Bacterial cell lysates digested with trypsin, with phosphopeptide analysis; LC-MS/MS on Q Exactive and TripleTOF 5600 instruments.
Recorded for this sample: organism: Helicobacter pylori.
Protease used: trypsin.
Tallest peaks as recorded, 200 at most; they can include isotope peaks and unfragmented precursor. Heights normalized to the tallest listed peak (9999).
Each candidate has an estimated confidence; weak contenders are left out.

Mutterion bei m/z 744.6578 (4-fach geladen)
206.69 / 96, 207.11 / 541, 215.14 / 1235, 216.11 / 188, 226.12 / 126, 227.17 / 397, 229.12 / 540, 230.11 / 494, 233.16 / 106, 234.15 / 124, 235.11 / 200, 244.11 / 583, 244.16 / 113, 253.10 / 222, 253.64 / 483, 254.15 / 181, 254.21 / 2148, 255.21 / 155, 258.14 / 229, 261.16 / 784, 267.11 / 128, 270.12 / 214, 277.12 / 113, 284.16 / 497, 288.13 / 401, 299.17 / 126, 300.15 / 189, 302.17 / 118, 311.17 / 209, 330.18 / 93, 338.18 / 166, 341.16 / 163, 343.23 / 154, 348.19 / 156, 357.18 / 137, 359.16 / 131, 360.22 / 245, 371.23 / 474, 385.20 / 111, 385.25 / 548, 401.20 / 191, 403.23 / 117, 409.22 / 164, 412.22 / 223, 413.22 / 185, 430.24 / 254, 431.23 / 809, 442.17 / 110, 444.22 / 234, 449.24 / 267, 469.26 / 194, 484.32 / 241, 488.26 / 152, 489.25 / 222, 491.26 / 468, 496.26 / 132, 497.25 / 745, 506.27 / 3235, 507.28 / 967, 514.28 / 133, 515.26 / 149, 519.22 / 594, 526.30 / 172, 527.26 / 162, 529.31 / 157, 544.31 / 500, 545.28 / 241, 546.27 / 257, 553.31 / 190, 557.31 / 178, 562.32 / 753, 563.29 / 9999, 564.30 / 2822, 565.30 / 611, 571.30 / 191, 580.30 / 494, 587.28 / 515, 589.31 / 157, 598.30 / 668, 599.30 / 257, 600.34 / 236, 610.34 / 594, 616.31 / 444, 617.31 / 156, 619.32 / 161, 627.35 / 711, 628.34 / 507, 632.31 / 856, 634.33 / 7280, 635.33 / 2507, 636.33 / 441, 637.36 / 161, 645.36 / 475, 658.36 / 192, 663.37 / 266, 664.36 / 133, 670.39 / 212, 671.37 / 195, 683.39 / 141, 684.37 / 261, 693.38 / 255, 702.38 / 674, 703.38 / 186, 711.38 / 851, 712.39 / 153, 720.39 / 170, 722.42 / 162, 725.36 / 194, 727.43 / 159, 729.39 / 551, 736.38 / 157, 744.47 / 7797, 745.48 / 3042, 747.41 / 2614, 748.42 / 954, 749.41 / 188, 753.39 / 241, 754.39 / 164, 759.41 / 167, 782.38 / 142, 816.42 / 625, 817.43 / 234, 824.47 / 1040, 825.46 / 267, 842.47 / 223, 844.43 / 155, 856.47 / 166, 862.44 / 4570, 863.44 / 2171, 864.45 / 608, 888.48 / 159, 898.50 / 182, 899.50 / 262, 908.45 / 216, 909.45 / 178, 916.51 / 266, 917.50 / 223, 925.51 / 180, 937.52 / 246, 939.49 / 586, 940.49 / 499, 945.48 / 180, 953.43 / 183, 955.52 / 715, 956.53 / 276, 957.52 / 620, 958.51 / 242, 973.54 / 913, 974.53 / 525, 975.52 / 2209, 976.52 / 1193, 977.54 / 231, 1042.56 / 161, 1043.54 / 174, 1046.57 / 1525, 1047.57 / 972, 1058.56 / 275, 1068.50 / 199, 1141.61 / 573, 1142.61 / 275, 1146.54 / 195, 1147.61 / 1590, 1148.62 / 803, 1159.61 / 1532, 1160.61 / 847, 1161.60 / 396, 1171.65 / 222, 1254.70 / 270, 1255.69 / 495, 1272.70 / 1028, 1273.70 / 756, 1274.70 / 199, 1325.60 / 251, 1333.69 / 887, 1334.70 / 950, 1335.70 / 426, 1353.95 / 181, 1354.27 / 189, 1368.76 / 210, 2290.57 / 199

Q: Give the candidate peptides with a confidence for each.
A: TLSFLTGPVGWIITGVWTAIDIAGPAYR
Match confidence: 99%
Close rivals: n/a

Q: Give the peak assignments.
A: 338.18: y_2, 409.22: y_3, 506.27: y_4, 253.64: y_4++, 563.29: y_5, 634.33: y_6, 747.41: y_7, 862.44: y_8, 975.52: y_9, 1046.57: y_10, 1147.61: y_11, 1333.69: y_12, 215.14: b_2, 302.17: b_3, 449.24: b_4, 562.32: b_5, 663.37: b_6, 720.39: b_7, 916.51: b_9, 973.54: b_10, 1159.61: b_11, 1272.70: b_12, 489.25: y_4-NH3, 546.27: y_5-NH3, 617.31: y_6-NH3, 844.43: y_8-H2O, 957.52: y_9-H2O, 736.38: y_14-H2O++, 284.16: b_3-H2O, 431.23: b_4-H2O, 544.31: b_5-H2O, 645.36: b_6-H2O, 702.38: b_7-H2O, 898.50: b_9-H2O, 955.52: b_10-H2O, 1141.61: b_11-H2O, 207.11: internal SF-CO, 216.11: internal GW-CO, 226.12: internal AGP, 227.17: internal II, 229.12: internal ID, 235.11: internal SF, 244.11: internal GW, 254.15: internal GPV, 258.14: internal TGV, 270.12: internal WT-H2O, 288.13: internal WT, 300.15: internal AID, 311.17: internal GPVG, 348.19: internal LSF, 371.23: internal ITGV, 401.20: internal TAID, 553.31: internal PVGWI, 507.28: y_4 isotope, 564.30: y_5 isotope, 565.30: y_5 2nd isotope, 635.33: y_6 isotope, 636.33: y_6 2nd isotope, 703.38: b_7-H2O isotope, 748.42: y_7 isotope, 863.44: y_8 isotope, 864.45: y_8 2nd isotope, 917.50: b_9 isotope, 956.53: b_10-H2O isotope, 958.51: y_9-H2O isotope, 976.52: y_9 isotope, 1047.57: y_10 isotope, 1142.61: b_11-H2O isotope, 1160.61: b_11 isotope, 1273.70: b_12 isotope, 1274.70: b_12 2nd isotope, 1334.70: y_12 isotope, 1335.70: y_12 2nd isotope

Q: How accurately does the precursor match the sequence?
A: The calculated value is m/z 744.6562, and the resulting error is +2.2 ppm.